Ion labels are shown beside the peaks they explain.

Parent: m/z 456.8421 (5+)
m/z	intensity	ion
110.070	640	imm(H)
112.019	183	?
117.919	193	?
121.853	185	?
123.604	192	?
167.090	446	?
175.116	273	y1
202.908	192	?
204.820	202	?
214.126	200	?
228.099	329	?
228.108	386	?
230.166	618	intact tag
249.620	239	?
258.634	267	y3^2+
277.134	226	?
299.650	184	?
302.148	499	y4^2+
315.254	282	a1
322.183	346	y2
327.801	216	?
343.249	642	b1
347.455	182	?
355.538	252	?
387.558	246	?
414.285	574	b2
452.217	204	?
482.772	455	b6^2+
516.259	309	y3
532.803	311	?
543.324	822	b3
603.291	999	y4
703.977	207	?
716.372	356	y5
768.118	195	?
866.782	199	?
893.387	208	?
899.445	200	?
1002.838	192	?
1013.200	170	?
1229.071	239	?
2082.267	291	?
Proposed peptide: (tmt)-LAEQHRQIEETLSH(cam)FR (fair)
Neutral mass: 2279.174 Da

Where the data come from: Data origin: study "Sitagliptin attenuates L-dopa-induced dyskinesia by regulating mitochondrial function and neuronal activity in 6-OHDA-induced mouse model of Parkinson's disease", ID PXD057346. The sample was sourced from Mus musculus. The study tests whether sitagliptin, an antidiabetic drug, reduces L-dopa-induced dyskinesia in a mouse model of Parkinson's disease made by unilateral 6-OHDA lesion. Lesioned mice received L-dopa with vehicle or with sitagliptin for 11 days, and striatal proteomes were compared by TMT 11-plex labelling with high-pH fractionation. Sample conditions: run type: fraction series; material: striatum; mixed conditions: vehicle + L-dopa and sitagliptin + L-dopa; fraction: fraction 05. The protein sample was treated with trypsin for digestion. Instrument: Orbitrap Exploris 240; fragmentation: HCD.